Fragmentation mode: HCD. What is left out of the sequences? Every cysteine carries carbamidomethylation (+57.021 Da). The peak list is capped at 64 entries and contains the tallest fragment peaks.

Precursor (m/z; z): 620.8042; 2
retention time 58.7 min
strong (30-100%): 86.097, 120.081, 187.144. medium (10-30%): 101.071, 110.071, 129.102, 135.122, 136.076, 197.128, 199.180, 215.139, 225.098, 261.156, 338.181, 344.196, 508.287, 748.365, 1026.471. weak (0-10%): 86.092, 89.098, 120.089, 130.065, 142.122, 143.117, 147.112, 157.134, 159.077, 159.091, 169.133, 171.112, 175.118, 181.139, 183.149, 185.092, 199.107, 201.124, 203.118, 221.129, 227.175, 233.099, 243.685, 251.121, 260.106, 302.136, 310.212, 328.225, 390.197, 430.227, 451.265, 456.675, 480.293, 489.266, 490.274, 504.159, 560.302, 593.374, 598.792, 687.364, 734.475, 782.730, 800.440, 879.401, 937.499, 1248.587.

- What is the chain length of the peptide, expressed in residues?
  Residues: 11.

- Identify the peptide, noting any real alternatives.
  1. LTFMGMAVENK 99%

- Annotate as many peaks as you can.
  147.112 y1; 261.156 y2; 390.197 y3; 489.266 y4; 560.302 y5; 748.365 y7; 879.401 y8; 1026.471 y9; 215.139 b2; 129.102 y1-18; 197.128 b2-18; 344.196 b3-18; 187.144 a2; 143.117 int. AV-28; 171.112 int. AV; 260.106 int. GMA; 86.097 imm. L/I; 120.081 imm. F

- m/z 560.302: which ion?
  m/z 560.302 is due to y5, that is, the last 5 residues (AVENK), charge 1+.

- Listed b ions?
  b2.